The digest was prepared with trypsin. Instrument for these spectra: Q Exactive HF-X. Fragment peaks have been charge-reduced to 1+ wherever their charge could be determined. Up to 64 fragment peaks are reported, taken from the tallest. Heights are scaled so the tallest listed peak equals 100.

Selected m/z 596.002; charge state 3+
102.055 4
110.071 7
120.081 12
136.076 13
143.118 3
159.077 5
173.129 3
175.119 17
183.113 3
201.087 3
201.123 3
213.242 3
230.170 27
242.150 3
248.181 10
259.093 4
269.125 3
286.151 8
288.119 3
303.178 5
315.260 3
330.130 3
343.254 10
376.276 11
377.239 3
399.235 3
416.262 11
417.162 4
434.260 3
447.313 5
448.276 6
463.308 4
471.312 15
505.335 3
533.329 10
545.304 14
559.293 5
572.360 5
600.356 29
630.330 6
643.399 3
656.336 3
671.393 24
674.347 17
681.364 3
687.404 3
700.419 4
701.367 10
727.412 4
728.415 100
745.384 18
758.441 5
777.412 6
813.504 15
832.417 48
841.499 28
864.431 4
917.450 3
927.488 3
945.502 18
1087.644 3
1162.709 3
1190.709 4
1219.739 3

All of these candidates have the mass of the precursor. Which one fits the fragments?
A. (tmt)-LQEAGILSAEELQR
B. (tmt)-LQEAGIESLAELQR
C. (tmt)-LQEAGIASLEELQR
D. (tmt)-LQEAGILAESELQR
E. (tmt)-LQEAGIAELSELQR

Answer: A, (tmt)-LQEAGILSAEELQR. The matched b and y ions number 14 for A, 11 for B, 12 for C, 12 for D and 11 for E.

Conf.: 99%
Annotated peaks: 102.055 is imm. E, 159.077 is internal SA, 173.129 is internal LS-CO, 175.119 is y_1, 183.113 is internal LS-H2O, 201.087 is internal EA, 201.123 is internal LS, 230.170 is intact tag, 242.150 is internal LQ, 259.093 is internal EE, 286.151 is y_2-NH3, 288.119 is internal SAE, 303.178 is y_2, 315.260 is a_1, 330.130 is internal AEE, 343.254 is b_1, 399.235 is y_3-NH3, 416.262 is y_3, 417.162 is internal SAEE, 471.312 is b_2, 545.304 is y_4, 572.360 is a_3, 600.356 is b_3, 643.399 is a_4, 656.336 is y_5-H2O, 671.393 is b_4, 674.347 is y_5, 700.419 is a_5, 728.415 is b_5, 745.384 is y_6, 813.504 is a_6, 832.417 is y_7, 841.499 is b_6, 927.488 is y_8-H2O, 945.502 is y_8